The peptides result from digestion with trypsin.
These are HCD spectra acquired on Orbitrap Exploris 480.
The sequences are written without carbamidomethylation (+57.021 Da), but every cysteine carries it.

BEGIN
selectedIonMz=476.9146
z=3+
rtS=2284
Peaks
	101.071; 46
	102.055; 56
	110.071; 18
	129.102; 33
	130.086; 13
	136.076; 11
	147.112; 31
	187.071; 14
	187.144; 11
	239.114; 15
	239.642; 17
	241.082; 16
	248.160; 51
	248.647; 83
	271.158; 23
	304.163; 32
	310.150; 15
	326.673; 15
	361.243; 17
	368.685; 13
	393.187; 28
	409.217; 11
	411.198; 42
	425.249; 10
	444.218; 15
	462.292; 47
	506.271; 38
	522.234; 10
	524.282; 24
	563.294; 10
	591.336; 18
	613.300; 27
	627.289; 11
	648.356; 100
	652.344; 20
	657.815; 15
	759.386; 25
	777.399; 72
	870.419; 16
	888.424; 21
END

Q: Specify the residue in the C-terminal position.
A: Lysine (K).

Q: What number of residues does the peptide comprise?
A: Length: 13 residues.

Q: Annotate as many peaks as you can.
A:
- 101.07: Q immonium
- 102.06: E immonium
- 110.07: H immonium
- 129.10: y(1)-H2O+
- 130.09: y(1)-NH3+
- 147.11: y(1)+
- 187.07: internal-EG
- 239.11: internal-TH
- 248.16: y(2)+
- 310.15: b(3)+
- 326.67: b(6)++
- 361.24: y(3)+
- 393.19: b(4)-H2O+
- 411.20: b(4)+
- 462.29: y(4)+
- 506.27: b(5)-H2O+
- 524.28: b(5)+
- 591.34: y(5)+
- 648.36: y(6)+
- 652.34: b(6)+
- 759.39: y(7)-H2O+
- 777.40: y(7)+
- 888.42: y(8)-NH3+

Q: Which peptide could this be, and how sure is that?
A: ATHTIQEGETLTK (0.99)

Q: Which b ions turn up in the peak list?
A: b3, b4, b5 and b6.

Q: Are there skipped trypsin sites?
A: None were missed.

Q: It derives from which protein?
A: LysM domain protein (HMPREF2531_04930, A0A139KQK8, Bacteroides intestinalis), residues 416 to 428 (shared; other genes: 5).

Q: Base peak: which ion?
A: m/z 648.356: y(6)+, the last 6 residues (GETLTK), charge 1+.